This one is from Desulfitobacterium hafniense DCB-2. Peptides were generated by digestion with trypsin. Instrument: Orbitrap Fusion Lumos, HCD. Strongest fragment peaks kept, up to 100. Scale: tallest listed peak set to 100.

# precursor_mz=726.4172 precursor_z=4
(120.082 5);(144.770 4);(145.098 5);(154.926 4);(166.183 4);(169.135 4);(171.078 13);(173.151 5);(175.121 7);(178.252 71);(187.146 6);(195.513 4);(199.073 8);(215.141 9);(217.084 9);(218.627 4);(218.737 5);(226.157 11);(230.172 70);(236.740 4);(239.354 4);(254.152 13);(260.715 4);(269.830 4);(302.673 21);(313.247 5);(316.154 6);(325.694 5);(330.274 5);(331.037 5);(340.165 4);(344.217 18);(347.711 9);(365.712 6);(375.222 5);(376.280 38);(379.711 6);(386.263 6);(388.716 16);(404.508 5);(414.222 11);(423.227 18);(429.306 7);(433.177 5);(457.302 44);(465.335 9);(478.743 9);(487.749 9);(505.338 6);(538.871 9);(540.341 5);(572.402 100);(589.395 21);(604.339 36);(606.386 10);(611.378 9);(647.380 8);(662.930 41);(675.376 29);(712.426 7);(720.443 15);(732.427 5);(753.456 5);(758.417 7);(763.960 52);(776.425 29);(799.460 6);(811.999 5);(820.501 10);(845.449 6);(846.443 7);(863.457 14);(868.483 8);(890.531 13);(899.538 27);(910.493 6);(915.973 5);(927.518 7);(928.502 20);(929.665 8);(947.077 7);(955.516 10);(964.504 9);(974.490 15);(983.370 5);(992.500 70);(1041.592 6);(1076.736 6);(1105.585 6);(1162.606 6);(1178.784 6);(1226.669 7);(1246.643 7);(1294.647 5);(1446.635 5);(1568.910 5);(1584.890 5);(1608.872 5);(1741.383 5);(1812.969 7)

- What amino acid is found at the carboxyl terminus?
  It is lysine (K).

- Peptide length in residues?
  Its length is 20 residues.

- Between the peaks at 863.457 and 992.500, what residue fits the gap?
  Gap of 129.043 observed, consistent with residue mass 129.043 for glutamine (Q) with deamidation.

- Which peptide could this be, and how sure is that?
  [TMT6plex]-NLM[Oxidation]ATSQ[Deamidated]IGTLSDFTFK[TMT6plex]PVK[TMT6plex]
Posterior probability: 0.99

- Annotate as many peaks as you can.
  376.280 [y1], 572.402 [y3], 929.665 [y4], 465.335 [y4++], 1076.736 [y5], 538.871 [y5++], 589.395 [y6++], 662.930 [y7++], 720.443 [y8++], 763.960 [y9++], 820.501 [y10++], 899.538 [y12++], 344.217 [b1], 457.302 [b2], 604.339 [b3], 675.376 [b4], 776.425 [b5], 863.457 [b6], 992.500 [b7], 1105.585 [b8], 1162.606 [b9], 890.531 [y12-H2O++], 947.077 [y13-H2O++], 540.341 [b3-CH4SO], 611.378 [b4-CH4SO], 712.426 [b5-CH4SO], 758.417 [b5-H2O], 799.460 [b6-CH4SO], 845.449 [b6-H2O], 928.502 [b7-CH4SO], 974.490 [b7-H2O], 1041.592 [b8-CH4SO], 429.306 [a2], 647.380 [a4], 964.504 [a7], 187.146 [int(TL-CO)], 199.073 [int(SQ[Deamidated]-H2O)], 215.141 [int(TL)], 217.084 [int(SQ[Deamidated])], 316.154 [int(LSD)], 505.338 [int(FK[TMT6plex])], 606.386 [int(TFK[TMT6plex])], 753.456 [int(FTFK[TMT6plex])], 120.082 [imm. F], 230.172 [intact tag]

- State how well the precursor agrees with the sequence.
  Since the calculated m/z is 726.4105, the error works out to +9.2 ppm.

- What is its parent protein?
  Putative cell wall binding repeat 2-containing protein (Dhaf_4483, B8FWI6), residues 494 to 513.

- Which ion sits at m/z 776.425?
  Assignment for m/z 776.425: b5, i.e. the first 5 residues (NLMAT), charge 1+.

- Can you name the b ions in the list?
  b1, b2, b3, b4, b5, b6, b7, b8 and b9.